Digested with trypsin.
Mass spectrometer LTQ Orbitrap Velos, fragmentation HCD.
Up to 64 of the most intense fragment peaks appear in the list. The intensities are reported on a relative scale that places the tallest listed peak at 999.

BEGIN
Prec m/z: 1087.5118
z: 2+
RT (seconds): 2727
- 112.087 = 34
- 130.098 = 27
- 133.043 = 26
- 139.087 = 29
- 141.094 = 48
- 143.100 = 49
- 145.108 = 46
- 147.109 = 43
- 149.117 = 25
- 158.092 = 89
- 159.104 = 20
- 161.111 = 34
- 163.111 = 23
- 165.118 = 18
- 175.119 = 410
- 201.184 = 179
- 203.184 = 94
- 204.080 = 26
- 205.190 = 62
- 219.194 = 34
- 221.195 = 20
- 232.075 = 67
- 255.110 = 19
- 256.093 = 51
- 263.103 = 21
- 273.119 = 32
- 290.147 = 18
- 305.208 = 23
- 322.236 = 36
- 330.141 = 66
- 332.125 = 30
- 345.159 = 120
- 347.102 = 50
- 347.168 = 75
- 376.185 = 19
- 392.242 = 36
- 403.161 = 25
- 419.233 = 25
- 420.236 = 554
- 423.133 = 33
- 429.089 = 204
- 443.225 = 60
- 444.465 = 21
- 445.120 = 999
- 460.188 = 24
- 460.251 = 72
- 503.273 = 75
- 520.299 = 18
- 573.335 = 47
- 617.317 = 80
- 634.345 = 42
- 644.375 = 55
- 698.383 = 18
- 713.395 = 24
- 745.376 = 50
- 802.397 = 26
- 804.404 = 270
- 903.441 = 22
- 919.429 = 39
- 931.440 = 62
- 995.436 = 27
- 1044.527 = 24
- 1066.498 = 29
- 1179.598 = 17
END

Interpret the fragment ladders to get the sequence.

Precursor m/z 1087.5118 at 2+ works out to 2173.009 Da neutral mass.

y ions: C-terminus first, starting mass water plus a proton (19.018):
y1 175.119: +156.101 = R
y2 290.147: +115.028 = D
y3 347.168: +57.021 = G
y4 460.251: +113.083 = L/I
y5 573.335: +113.084 = L/I
y6 644.375: +71.040 = A
y7 804.404: +160.029 = C(+57.02)
y8 919.429: +115.025 = D
y9 1066.498: +147.069 = F
y10 1179.598: +113.100 = L/I
From the last y ion to the whole peptide (MH+): 994.42 = a stretch of undetermined residues

b ladder (N-terminus first), start = proton (1.007):
b1 420.236: +419.229 = D with the terminal +304.21
b? 995.436: +575.200 = a stretch of undetermined residues

These singly charged ions give only part of the sequence: (+304.21)-D<575.200>LFDC(+57.02)ALLGDR. L is written for L/I.

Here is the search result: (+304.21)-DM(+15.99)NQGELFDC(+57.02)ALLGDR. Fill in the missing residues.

M(+15.99)NQGE accounts for the 575.200 gap (calc. 575.201).
The peptide's calculated mass is 2173.009 Da.

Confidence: 0.99
Fragment ions:
* 420.236 = b_1
* 175.119 = y_1
* 804.404 = y_7
* 345.159 = int. C(+57.02)AL
* 158.092 = y_1-NH3
* 617.317 = b_3-CH4SO
* 503.273 = b_2-CH4SO
* 347.168 = y_3
* 460.251 = y_4
* 330.141 = y_3-NH3
* 931.440 = b_6-CH4SO
* 443.225 = y_4-NH3
* 644.375 = y_6
* 347.102 = int. DC(+57.02)A
* 745.376 = b_4-CH4SO
* 573.335 = y_5
* 919.429 = y_8
* 392.242 = a_1
* 112.087 = immonium R-NH3
* 423.133 = int. FDC(+57.02)
* 273.119 = y_2-NH3
* 1066.498 = y_9
* 995.436 = b_6
* 133.043 = immonium C(cam)
* 802.397 = b_5-CH4SO
* 460.188 = int. DC(+57.02)AL
* 1044.527 = b_7-CH4SO
* 305.208 = intact tag
* 376.185 = int. LFD
* 290.147 = y_2
* 1179.598 = y_10